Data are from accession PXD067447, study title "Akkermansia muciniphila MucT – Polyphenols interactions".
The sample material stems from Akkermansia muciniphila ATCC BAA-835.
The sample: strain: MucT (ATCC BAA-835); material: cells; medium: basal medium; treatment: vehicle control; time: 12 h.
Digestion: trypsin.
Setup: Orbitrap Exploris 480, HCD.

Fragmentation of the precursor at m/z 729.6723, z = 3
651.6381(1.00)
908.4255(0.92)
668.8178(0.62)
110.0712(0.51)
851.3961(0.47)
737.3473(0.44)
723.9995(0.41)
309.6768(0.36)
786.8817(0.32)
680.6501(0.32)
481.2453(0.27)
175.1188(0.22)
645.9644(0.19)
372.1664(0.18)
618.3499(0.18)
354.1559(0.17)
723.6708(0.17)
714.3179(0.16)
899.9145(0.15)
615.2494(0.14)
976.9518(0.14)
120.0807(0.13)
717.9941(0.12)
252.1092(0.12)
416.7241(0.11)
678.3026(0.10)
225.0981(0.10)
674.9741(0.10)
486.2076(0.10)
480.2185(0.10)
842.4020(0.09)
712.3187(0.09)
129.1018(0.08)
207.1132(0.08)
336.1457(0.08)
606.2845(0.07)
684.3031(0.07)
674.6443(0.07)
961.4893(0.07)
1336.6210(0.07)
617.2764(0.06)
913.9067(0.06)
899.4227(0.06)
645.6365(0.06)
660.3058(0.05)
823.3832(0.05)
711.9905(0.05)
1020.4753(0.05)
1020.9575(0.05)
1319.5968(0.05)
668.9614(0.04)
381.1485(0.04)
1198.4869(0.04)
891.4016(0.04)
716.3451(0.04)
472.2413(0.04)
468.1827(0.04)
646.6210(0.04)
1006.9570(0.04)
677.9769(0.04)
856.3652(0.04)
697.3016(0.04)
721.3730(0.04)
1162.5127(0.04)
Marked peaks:
110.0712: H immonium
120.0807: F immonium
175.1188: y(1)+
207.1132: a(2)+
225.0981: int(SH)
252.1092: int(HN)
309.6768: y(4)++
354.1559: b(3)-H2O+
372.1664: b(3)+
381.1485: int(HNE)
416.7241: y(6)++
468.1827: int(SHNE)
472.2413: y(7)-H2O++
480.2185: int(HNEV)
481.2453: y(7)++
486.2076: b(4)+
615.2494: b(5)+
618.3499: y(4)+
651.6381: y(15)+++
660.3058: y(10)-NH3++
668.8178: y(10)++
680.6501: y(16)+++
697.3016: b(6)-NH3+
714.3179: b(6)+
716.3451: y(5)-NH3+
723.6708: p-H2O+++
723.9995: p-NH3+++
737.3473: y(11)++
786.8817: y(12)++
842.4020: y(13)-H2O++
899.4227: y(14)-H2O++
899.9145: y(14)-NH3++
908.4255: y(14)++
961.4893: y(7)+
976.9518: y(15)++
1006.9570: b(16)++
1020.4753: y(16)++
1319.5968: y(10)-NH3+
1336.6210: y(10)+
ID: FSHNEVHPYDEVDWTRR [firm]
Chemical formula: C97H135N29O30; Precursor error: +1.0 ppm; Cleavages seen: 11 of 16; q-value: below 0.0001; Protein: Vitamin B12-dependent ribonucleotide reductase (Amuc_1970, B2UNR7); Protein positions: 36-52; Precursor neutral mass: 2185.995 Da; Order not shown by the fragments: P8-D10, V12-D13, W14-R16